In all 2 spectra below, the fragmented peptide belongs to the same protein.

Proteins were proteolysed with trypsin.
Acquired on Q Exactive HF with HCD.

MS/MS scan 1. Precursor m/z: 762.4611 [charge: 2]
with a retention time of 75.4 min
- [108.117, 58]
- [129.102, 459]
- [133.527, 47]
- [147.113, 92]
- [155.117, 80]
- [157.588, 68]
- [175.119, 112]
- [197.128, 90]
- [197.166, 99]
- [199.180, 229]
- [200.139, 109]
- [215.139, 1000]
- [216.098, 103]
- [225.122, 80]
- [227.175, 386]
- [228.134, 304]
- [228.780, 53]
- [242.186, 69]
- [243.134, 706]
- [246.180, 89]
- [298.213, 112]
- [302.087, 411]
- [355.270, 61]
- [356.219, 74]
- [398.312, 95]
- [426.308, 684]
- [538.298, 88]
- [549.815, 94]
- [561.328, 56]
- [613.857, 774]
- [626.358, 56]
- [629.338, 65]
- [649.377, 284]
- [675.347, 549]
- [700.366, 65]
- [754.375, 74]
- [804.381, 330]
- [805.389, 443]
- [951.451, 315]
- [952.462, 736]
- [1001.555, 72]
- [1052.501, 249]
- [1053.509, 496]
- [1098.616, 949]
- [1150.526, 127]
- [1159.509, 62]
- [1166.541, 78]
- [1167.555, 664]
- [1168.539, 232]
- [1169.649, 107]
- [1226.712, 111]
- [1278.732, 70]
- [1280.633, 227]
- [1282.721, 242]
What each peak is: y1 +K 147.113, y2 +V 246.180, y5 +TDV 561.328, y10 1001.555, y11 +P 1098.616, y11(2+) 549.815, y12 +A 1169.649, y13 +L 1282.721, b2 +KL 242.186, b3 +L 355.270, b4 +A 426.308, b13 1278.732, y1-H2O 129.102, a4 398.312
Possible sequences:
  KLLAPGAQAITDVVK (confidence 0.99)

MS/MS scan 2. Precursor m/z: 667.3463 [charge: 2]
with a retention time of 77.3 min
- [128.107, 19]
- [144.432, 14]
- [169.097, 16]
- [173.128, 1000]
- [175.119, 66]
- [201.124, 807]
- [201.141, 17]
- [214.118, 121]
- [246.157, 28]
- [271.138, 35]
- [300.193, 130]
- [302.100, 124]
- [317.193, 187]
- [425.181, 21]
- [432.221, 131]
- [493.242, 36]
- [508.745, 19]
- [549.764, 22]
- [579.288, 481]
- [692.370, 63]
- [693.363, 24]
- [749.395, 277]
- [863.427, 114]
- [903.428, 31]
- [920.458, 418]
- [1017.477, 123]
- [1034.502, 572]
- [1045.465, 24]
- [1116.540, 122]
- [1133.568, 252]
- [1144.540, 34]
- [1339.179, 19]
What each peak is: y1 +R 175.119, y2 +A 246.157, y3 +A 317.193, y4 +D 432.221, y5 +F 579.288, y6 +I 692.370, y7 +G 749.395, y9 +GN 920.458, y10 +N 1034.502, y11 +V 1133.568, b2 +SI 201.124, b3 +V 300.193, y9-NH3 903.428, y10-NH3 1017.477, y10-H2O(2+) 508.745, y11-NH3 1116.540, a2 173.128, int VN 214.118, int VNG 271.138
Possible sequences:
  SIVNGNGIFDAAR (confidence 0.99)

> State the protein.
Fructose-1,6-bisphosphate aldolase, class II (BSQ49_08535, A0A3Q8CKL4, Liquorilactobacillus hordei).

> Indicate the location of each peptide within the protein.
SIVNGNGIFDAAR (2-14), KLLAPGAQAITDVVK (261-275).

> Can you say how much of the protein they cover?
10% (28 of 287 residues).